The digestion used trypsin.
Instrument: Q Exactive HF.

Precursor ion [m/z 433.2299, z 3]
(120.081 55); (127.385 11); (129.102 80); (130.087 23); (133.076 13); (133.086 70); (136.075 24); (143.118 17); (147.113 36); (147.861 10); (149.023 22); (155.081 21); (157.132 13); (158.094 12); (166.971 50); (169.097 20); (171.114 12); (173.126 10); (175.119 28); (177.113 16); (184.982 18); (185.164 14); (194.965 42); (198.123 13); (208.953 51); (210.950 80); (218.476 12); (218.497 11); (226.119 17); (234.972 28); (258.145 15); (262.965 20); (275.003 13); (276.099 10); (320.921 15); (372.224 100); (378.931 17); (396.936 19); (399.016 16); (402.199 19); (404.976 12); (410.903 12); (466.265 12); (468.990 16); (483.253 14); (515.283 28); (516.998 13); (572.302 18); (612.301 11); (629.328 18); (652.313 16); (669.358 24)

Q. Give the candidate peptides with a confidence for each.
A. KESGLNPAEPGAK (very high, 99%)

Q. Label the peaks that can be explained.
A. y1 at 147.113 | y4 at 372.224 | y6 at 572.302 | y7 at 669.358 | b2 at 258.145 | b4 at 402.199 | b5 at 515.283 | b6 at 629.328 | y1-H2O at 129.102 | y1-NH3 at 130.087 | y5-H2O at 483.253 | b6-NH3 at 612.301 | int PGA at 226.119

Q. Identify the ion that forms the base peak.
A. At m/z 372.224 the ion is y4, which denotes the last 4 residues (PGAK), charge 1+.